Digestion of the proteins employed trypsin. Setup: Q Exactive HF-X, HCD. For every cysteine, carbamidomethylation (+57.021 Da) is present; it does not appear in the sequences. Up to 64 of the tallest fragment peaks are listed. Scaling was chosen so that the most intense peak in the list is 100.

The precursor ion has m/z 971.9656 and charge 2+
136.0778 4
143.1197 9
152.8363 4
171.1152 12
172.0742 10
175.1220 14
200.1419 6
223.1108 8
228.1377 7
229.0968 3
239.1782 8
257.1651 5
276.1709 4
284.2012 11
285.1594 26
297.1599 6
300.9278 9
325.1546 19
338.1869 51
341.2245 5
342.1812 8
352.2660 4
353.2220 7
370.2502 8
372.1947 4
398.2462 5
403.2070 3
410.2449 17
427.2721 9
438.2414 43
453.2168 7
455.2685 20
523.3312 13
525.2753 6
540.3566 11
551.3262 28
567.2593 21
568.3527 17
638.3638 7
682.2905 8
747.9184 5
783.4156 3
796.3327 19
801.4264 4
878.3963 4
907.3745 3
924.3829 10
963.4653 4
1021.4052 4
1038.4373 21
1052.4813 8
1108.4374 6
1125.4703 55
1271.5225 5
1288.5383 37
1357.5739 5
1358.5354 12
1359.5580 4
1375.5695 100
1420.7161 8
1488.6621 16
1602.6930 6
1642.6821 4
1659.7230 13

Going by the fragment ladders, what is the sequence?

For precursor m/z 971.9656 and charge 2+: neutral mass 1941.917 Da.

y ladder (C-terminus first), start = water + proton (19.018):
y1 175.1220: +156.1042 = R
y2 338.1869: +163.0649 = Y
y3 453.2168: +115.0299 = D
y4 567.2593: +114.0425 = N
y5 682.2905: +115.0312 = D
y6 796.3327: +114.0422 = N
y8 1038.4373: +242.1046 = a gap that could be N + Q
y9 1125.4703: +87.0330 = S
y10 1288.5383: +163.0680 = Y
y11 1375.5695: +87.0312 = S
y12 1488.6621: +113.0926 = L/I
y13 1602.6930: +114.0309 = N
y14 1659.7230: +57.0300 = G
Last y ion to whole peptide (MH+): 283.20 = an open gap

The b-ion series, read from the N-terminus, with a start of 1.007 (one proton):
b2 171.1152: +170.1079 = a gap that could be A + V, or G + L/I
b3 284.2012: +113.0860 = L/I
b4 341.2245: +57.0233 = G
b5 455.2685: +114.0440 = N
b6 568.3527: +113.0842 = L/I

Combined: {170.1079}LGNLSYS{242.1046}NDNDYR. These steps give only the mass of each gap. Read L as L or I.

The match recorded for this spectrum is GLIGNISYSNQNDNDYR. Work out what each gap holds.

170.1079 = GL (calculated 170.106)
242.1046 = NQ (calculated 242.102)
The whole peptide comes to 1941.882 Da, against 1941.917 measured.

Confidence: 99%
Matched peaks: 1375.57 [y(11)+], 1125.47 [y(9)+], 338.19 [y(2)+], 438.24 [b(5)-NH3+], 1288.54 [y(10)+], 551.33 [b(6)-NH3+], 285.16 [internal IGN], 1038.44 [y(8)+], 567.26 [y(4)+], 455.27 [b(5)+], 796.33 [y(6)+], 568.35 [b(6)+], 1488.66 [y(12)+], 175.12 [y(1)+], 1659.72 [y(14)+], 1358.54 [y(11)-NH3+], 171.12 [b(2)+], 284.20 [b(3)+], 540.36 [a(6)+], 172.07 [internal GN], 143.12 [a(2)+], 427.27 [a(5)+], 682.29 [y(5)+], 638.36 [b(7)-NH3+], 228.14 [internal NI], 453.22 [y(3)+], 1602.69 [y(13)+], 200.14 [internal NI-CO], 1108.44 [y(9)-NH3+], 398.25 [internal LIGN], 341.22 [b(4)+], 372.19 [internal GNIS], 1021.41 [y(8)-NH3+], 136.08 [imm(Y)], 801.43 [b(8)-NH3+], 878.40 [y(15)-NH3++], 1642.68 [y(14)-NH3+], 907.37 [y(7)-NH3+]